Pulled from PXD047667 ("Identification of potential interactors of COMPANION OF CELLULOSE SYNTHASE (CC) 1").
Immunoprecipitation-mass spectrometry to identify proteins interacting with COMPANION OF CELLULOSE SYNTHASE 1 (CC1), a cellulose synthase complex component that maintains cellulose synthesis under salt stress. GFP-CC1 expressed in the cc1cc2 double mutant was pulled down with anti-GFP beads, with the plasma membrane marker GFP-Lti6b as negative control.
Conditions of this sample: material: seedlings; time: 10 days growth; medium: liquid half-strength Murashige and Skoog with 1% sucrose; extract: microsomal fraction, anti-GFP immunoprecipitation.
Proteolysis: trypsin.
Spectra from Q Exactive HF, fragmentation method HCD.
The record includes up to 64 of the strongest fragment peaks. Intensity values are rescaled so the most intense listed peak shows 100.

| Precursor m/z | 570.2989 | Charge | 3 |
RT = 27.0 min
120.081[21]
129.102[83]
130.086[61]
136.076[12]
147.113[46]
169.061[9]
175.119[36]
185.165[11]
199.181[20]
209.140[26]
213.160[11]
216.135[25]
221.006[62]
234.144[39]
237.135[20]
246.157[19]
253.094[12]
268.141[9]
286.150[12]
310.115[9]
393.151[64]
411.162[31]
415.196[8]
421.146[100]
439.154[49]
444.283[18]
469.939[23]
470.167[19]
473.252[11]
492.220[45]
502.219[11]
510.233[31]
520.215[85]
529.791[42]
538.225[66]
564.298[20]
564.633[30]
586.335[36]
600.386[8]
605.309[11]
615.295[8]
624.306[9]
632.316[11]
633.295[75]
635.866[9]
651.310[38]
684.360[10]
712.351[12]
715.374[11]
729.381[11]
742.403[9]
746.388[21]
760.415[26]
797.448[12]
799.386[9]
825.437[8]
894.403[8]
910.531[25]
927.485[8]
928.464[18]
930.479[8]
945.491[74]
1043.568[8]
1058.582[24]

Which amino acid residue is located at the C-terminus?
Lysine (K).

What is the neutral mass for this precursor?
That works out to 1707.875 Da: (m/z − 1.00728) × 3.

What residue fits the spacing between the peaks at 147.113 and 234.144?
Observed difference: 87.031. Matching residue: serine (S). Residue mass: 87.032.

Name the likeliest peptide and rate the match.
EGDHVIIGQC[+57.0215]RPLSK (prob. 99%)

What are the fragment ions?
  147.113 y1
  234.144 y2
  444.283 y4
  600.386 y5
  760.415 y6
  945.491 y8
  473.252 y8++
  1058.582 y9
  529.791 y9++
  586.335 y10++
  635.866 y11++
  439.154 b4
  538.225 b5
  651.310 b6
  633.295 b11++
  129.102 y1-H2O
  130.086 y1-NH3
  216.135 y2-H2O
  742.403 y6-H2O
  927.485 y8-H2O
  928.464 y8-NH3
  169.061 b2-H2O
  421.146 b4-H2O
  520.215 b5-H2O
  746.388 b7-H2O
  624.306 b11-H2O++
  729.381 b13-H2O++
  411.162 a4
  510.233 a5
  564.298 prec-H2O+++
  185.165 internal VI-CO
  209.140 internal HV-CO
  213.160 internal VI
  237.135 internal HV
  253.094 internal DH
  310.115 internal GDH
  502.219 internal GQC[+57.0215]R
  564.633 prec-H2O+++ iso1